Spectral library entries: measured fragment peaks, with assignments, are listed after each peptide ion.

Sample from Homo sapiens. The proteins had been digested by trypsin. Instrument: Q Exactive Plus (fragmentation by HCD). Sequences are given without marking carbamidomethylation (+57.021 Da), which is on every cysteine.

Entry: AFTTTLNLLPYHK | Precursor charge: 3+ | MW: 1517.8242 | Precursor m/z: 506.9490
110.071 8 imm(H)
120.081 68 imm(F)
129.102 10 y1-H2O
136.075 12 imm(Y)
147.113 12 y1
185.092 9 TT-H2O internal
191.118 70 a2
203.102 8 TT internal
215.138 7 TL internal
219.113 23 b2
249.122 7 FT internal
264.987 24
266.161 13 y2-H2O
279.097 7
284.172 26 y2
286.139 17
341.217 8 LNL internal
398.180 16 PYH internal
408.188 7
416.193 10
420.992 15
427.783 8
447.238 9 y3
472.751 10
473.253 12
526.276 12 y4-H2O
543.390 11
544.288 100 y4
582.323 7
625.331 8
644.419 10
657.374 20 y5
731.375 14 b7-H2O
770.459 11 y6
772.403 8
844.461 11 b8-H2O
884.500 27 y7
942.552 8
997.573 8
1098.633 9 y9
//
Probability correct: 0.99